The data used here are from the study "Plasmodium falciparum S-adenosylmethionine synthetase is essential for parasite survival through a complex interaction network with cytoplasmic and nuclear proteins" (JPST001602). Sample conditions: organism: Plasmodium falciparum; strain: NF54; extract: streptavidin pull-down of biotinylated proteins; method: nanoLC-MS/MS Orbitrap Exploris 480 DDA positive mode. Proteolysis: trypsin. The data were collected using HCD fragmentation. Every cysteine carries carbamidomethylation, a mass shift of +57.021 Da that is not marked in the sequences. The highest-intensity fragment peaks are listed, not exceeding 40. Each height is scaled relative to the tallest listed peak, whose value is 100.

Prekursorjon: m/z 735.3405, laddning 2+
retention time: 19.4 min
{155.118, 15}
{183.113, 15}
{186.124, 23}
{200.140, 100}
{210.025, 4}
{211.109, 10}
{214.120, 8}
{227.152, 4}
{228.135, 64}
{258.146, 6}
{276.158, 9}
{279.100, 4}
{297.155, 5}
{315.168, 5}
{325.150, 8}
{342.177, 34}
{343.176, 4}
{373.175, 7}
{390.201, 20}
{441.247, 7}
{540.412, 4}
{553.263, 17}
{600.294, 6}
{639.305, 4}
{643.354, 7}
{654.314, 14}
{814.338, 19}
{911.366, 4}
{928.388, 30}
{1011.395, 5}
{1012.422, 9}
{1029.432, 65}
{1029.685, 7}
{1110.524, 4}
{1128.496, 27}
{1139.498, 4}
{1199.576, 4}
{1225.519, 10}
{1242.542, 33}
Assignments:
y2 +EK 276.158
y3 +N 390.201
y4 +Y 553.263
y5 +T 654.314
y6 +C 814.338
y7 +N 928.388
y8 +T 1029.432
y9 +V 1128.496
y10 +N 1242.542
b2 +NL 228.135
b3 +N 342.177
b4 +V 441.247
y2-H2O 258.146
y3-NH3 373.175
y7-NH3 911.366
y8-NH3 1012.422
y10-NH3 1225.519
b2-NH3 211.109
b3-NH3 325.150
b6-NH3 639.305
a2 200.140
int NV-CO 186.124
int NV 214.120
int NVT-H2O 297.155
int NVT 315.168
Putative peptide: NLNVTNCTYNEK - 99%
Precursor neutral mass: 1468.666 Da